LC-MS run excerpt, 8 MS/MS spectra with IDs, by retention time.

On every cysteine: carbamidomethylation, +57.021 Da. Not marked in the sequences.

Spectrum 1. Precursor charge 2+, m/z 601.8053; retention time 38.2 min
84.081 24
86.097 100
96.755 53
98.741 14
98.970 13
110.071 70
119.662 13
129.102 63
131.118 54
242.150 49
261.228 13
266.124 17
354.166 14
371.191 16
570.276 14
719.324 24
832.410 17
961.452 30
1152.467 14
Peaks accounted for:
719.324: y7
832.410: y8 +L
961.452: y9 +E
242.150: b2 +LQ
371.191: b3 +E
129.102: y1-H2O
354.166: b3-NH3
84.081: immonium K-NH3
86.097: immonium L/I
110.071: immonium H
Best match: LQELSSSHSSK
Match probability: 90%
Matched intensity: 67%
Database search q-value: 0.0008
Protein: Pseudouridylate synthase 7 homolog (TRIADDRAFT_23629, B3RVM0)
Residues: 126-136

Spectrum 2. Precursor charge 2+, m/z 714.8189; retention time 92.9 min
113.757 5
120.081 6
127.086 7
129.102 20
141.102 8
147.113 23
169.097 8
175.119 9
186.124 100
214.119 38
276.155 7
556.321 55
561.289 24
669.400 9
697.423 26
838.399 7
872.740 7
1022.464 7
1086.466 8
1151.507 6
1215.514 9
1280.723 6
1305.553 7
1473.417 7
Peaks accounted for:
147.113: y1 +K
276.155: y2 +E
561.289: y5 +GDI
838.399: y7 +NY
1086.466: y9 +TM[Oxidation]
1215.514: y10 +E
214.119: b2 +NV
129.102: y1-H2O
186.124: a2
Best match: NVETM[Oxidation]NYGDIEK
Match probability: 99%
Matched intensity: 58%
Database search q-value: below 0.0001
Protein: Dihydrolipoyllysine-residue succinyltransferase component of 2-oxoglutarate dehydrogenase complex, mitochondrial (TRIADDRAFT_61268, B3SAI2)
Residues: 281-292

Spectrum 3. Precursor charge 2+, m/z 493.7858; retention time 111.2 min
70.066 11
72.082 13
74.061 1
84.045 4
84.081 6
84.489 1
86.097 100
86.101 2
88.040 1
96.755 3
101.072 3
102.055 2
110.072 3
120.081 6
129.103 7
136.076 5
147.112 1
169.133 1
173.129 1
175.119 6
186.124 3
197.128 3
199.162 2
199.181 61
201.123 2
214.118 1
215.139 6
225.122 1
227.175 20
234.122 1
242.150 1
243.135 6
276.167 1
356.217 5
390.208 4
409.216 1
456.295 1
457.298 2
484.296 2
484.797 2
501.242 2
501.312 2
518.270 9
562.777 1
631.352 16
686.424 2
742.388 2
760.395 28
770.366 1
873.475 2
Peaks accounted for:
175.119: y1 +R
276.167: y2 +T
390.208: y3 +N
518.270: y4 +Q
631.352: y5 +L
760.395: y6 +E
873.475: y7 +L
227.175: b2 +LL
356.217: b3 +E
501.242: y4-NH3
742.388: y6-H2O
199.181: a2
215.139: internal LE-CO
225.122: internal LE-H2O
242.150: internal LQ
243.135: internal LE
74.061: immonium T
84.045: immonium E-H2O
86.097: immonium L/I
101.072: immonium Q
102.055: immonium E
Best match: LLELQNTR
Match probability: 99%
Matched intensity: 76%
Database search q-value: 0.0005
Protein: Ferritin (TRIADDRAFT_37648, B3RTK1)
Residues: 66-73

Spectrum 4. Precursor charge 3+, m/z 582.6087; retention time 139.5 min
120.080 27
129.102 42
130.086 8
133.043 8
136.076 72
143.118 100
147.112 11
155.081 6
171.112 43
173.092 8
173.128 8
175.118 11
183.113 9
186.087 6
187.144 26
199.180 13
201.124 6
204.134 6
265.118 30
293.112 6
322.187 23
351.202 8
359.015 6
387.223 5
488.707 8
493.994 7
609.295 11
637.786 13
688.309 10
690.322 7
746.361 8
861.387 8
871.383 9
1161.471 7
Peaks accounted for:
175.118: y1 +R
322.187: y2 +F
609.295: y5 +SAE
746.361: y6 +H
861.387: y7 +D
488.707: y8^2 +D
1161.471: y10 +GQ
637.786: y11^2 +I
688.309: y12^2 +T
171.112: b2 +GL
143.118: a2
155.081: internal AT-H2O
173.092: internal AT
186.087: internal GQ
120.080: immonium F
Best match: GLEATIGQDDHSAEFR
Match probability: 99%
Matched intensity: 50%
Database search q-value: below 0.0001
Protein: Syntaxin 1.4 (TRIADDRAFT_66402, B3RZQ2)
Residues: 101-116

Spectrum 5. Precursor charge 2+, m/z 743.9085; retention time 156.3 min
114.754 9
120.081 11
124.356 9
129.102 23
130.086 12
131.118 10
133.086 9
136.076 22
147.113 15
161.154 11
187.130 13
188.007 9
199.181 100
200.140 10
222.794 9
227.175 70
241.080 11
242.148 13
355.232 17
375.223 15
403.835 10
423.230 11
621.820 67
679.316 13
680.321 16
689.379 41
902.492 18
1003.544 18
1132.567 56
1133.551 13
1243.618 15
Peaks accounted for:
147.113: y1 +K
375.223: y3 +VE
689.379: y6 +NSI
902.492: y8 +NV
1003.544: y9 +T
1132.567: y10 +E
227.175: b2 +IL
355.232: b3 +Q
129.102: y1-H2O
130.086: y1-NH3
1243.618: y11-NH3
621.820: y11-H2O^2
199.181: a2
242.148: internal LQ
Best match: ILQETNVNSIVEK
Match probability: 99%
Matched intensity: 71%
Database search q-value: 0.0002
Protein: ribonuclease Z (TRIADDRAFT_53943, B3RMG2)
Residues: 36-48

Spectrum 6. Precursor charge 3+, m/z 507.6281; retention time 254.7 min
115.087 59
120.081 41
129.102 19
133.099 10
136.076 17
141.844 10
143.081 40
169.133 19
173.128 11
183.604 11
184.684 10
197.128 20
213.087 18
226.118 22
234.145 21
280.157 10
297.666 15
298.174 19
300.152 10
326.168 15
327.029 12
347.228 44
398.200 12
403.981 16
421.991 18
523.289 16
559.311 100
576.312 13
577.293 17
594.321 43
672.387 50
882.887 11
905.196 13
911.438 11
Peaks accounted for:
234.145: y2 +SK
347.228: y3 +L
559.311: y5 +PD
280.157: y5^2
672.387: y6 +L
143.081: b2 +AA
129.102: y1-H2O
115.087: a2
169.133: internal PV-CO
197.128: internal PV
213.087: internal PD
226.118: internal PQ
298.174: internal PVT
326.168: internal LPD
398.200: internal TPQA
523.289: internal PVTPQ
594.321: internal PVTPQA
Best match: AAPVTPQAILPDLSK
Match probability: 90%
Matched intensity: 68%
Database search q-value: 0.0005
Protein: Counting factor associated protein D (TRIADDRAFT_36902, B3RJ92)
Residues: 107-121

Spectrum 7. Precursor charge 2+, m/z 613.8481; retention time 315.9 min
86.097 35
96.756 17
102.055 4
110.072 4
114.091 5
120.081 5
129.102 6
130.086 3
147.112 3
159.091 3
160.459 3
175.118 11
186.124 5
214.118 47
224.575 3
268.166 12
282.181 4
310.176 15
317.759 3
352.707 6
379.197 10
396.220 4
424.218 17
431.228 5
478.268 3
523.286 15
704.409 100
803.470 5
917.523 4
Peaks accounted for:
175.118: y1 +R
704.409: y6
352.707: y6^2
803.470: y7 +V
917.523: y8 +N
310.176: b3 +[Gln->pyro-Glu]-QVV
424.218: b4 +N
523.286: b5 +V
282.181: a3
396.220: a4
186.124: internal VN-CO
214.118: internal VN
431.228: internal VPSF
120.081: immonium F
Best match: [Gln->pyro-Glu]-QVVNVPSFVVR
Match probability: 90%
Matched intensity: 68%
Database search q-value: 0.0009
Protein: Small ribosomal subunit protein uS4 (TRIADDRAFT_35517, B3RPS2)
Residues: 137-147

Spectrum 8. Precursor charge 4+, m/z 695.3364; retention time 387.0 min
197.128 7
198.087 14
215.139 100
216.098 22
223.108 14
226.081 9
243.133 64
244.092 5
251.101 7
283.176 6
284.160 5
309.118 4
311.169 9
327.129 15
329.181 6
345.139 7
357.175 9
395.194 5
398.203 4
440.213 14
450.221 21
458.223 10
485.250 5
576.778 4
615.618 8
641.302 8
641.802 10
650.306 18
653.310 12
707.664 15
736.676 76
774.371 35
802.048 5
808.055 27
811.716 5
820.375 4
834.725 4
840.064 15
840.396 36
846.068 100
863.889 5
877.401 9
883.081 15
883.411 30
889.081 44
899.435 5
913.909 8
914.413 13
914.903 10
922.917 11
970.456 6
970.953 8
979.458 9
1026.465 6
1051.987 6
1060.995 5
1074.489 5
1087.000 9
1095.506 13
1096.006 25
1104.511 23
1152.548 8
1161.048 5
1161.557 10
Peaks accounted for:
485.250: y3 +FYR
899.435: y6 +REE
450.221: y6^2
650.306: y9^2 +ERD
922.917: y14^2
615.618: y14^3
979.458: y15^2 +I
653.310: y15^3
1060.995: y16^2 +Y
707.664: y16^3
1104.511: y17^2 +S
736.676: y17^3
1161.048: y18^2 +I
774.371: y18^3
808.055: y19^3 +T
846.068: y20^3 +N
889.081: y21^3 +E
243.133: b2 +IE
357.175: b3 +N
458.223: b4 +T
1152.548: y8-H2O
576.778: y8-H2O^2
820.375: y12-NH3^2
863.889: y13-NH3^2
913.909: y14-H2O^2
914.413: y14-NH3^2
970.456: y15-H2O^2
970.953: y15-NH3^2
1051.987: y16-H2O^2
1095.506: y17-H2O^2
1096.006: y17-NH3^2
440.213: b4-H2O
215.139: a2
329.181: a3
198.087: internal NT-H2O
216.098: internal NT
223.108: internal SY-CO
226.081: internal EN-H2O
244.092: internal EN
251.101: internal SY
327.129: internal ENT-H2O
345.139: internal ENT
1161.557: y18^2+i
Best match: IENTISYITSELDERDREEFYR
Match probability: 99%
Matched intensity: 80%
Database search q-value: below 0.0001
Protein: V-type proton ATPase subunit D (TRIADDRAFT_63587, B3RJZ5)
Residues: 180-201

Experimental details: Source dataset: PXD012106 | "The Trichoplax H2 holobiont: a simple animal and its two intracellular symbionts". Sampled organism(s): Trichoplax sp. H2. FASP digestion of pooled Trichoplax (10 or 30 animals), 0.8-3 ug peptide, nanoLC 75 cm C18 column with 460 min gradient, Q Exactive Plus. The protease used was trypsin. Method used for fragmentation: HCD.